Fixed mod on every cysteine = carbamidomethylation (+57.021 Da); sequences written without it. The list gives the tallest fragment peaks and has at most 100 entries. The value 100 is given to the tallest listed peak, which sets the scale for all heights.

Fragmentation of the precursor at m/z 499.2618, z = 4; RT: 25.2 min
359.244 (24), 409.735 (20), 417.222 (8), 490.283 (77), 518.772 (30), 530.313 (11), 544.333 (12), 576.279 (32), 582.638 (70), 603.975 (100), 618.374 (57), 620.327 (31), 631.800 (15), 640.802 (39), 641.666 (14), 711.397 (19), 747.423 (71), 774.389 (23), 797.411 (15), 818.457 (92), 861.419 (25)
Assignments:
ion	m/z
y3 +LAR	359.244
y4 +M	490.283
y5 +K	618.374
y6 +E	747.423
y7 +A	818.457
y7^2	409.735
y9^2 +SM	518.772
y10^2 +D	576.279
y11^2 +E	640.802
y15^3	603.975
y16^3 +I	641.666
y11-18^2	631.800
internal IM[Oxidation]RL	530.313
Likeliest peptide: AIM[Oxidation]RLLEDSMAEKMLAR [secure]
Mods: oxidation on M3
Chemical formula: C83H148N24O26S3
Mass error: +1.1 ppm
Explained intensity: 74%
Bonds covered: 10 of 16
Order not fixed by the main ion series: M3-L6, S9-M10, L15-R17

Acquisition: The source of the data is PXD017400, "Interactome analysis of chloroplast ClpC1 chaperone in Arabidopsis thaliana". Organism: Arabidopsis thaliana. Sample details: material: rosette leaf, StrepTactin affinity eluate. Proteins were subjected to digestion with trypsin. MS used: Q Exactive.